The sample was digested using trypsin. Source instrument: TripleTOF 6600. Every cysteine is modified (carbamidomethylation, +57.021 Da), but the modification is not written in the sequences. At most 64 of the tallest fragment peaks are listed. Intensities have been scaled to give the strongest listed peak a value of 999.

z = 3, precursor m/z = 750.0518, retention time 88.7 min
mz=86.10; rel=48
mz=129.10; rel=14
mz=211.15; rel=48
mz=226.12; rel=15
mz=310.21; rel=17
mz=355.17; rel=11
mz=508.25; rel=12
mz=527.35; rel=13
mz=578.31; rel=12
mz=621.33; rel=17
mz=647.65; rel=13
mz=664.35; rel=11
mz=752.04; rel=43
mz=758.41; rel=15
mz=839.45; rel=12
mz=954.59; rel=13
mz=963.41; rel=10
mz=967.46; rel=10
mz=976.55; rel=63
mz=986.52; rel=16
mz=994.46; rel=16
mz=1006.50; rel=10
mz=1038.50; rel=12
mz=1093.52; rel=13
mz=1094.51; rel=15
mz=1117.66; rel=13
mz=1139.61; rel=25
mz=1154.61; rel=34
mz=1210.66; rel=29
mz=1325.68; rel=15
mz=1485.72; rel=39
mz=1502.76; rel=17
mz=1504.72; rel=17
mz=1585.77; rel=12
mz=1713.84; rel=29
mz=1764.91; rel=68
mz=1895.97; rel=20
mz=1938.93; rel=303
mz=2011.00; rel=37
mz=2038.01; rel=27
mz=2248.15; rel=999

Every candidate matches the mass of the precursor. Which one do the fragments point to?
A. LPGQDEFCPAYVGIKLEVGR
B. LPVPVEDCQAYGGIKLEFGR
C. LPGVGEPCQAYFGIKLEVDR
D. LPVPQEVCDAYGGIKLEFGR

Answer: D
Totals of matched b and y ions: 2 for A, 10 for B, 2 for C and 13 for D.

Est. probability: 0.99
Fragment matches: 2248.15 (p) | 1938.93 (y17) | 976.55 (y9) | 86.10 (L/I immonium) | 211.15 (b2) | 1485.72 (y13) | 1713.84 (y15) | 1210.66 (y11) | 2038.01 (y18) | 1139.61 (y10) | 310.21 (b3) | 621.33 (y5) | 1325.68 (y12) | 508.25 (y4) | 1038.50 (b9)